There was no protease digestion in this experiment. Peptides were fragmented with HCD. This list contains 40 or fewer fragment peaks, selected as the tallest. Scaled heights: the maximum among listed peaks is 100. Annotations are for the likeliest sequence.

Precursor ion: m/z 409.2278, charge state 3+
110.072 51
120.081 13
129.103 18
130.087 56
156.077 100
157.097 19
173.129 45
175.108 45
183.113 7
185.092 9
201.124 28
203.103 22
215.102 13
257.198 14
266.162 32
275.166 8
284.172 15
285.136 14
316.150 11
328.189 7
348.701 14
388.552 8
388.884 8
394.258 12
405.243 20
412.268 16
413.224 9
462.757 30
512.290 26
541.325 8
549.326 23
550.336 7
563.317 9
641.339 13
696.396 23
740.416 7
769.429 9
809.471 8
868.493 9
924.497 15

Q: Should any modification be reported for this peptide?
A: No, there is none to report.

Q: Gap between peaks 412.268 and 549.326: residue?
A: The residue mass of histidine (H) is 137.059, which matches the gap of 137.058.

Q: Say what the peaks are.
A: 156.08 -> y1 +H, 284.17 -> y2 +K, 412.27 -> y3 +K, 549.33 -> y4 +H, 275.17 -> y4++, 696.40 -> y5 +F, 348.70 -> y5++, 809.47 -> y6 +I, 405.24 -> y6++, 924.50 -> y7 +D, 462.76 -> y7++, 512.29 -> y8++ +V, 203.10 -> b2 +TT, 266.16 -> y2-H2O, 394.26 -> y3-H2O, 185.09 -> b2-H2O, 175.11 -> a2, 173.13 -> TV-CO internal, 183.11 -> TV-H2O internal, 201.12 -> TV internal, 215.10 -> VD internal, 257.20 -> KK internal, 285.14 -> FH internal, 316.15 -> TVD internal, 328.19 -> VDI internal, 541.33 -> FHKK internal, 110.07 -> imm(H), 120.08 -> imm(F)

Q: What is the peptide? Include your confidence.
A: TTVDIFHKKH (firm)

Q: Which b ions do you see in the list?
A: b2.

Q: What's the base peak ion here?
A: The signal at m/z 156.077 corresponds to y1, namely the last residue (H), charge 1+.

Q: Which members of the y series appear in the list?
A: y1, y2, y3, y4, y5, y6, y7 and y8.

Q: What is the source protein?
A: MIT domain-containing protein 1 (MITD1, Q8WV92), residues 236 to 245.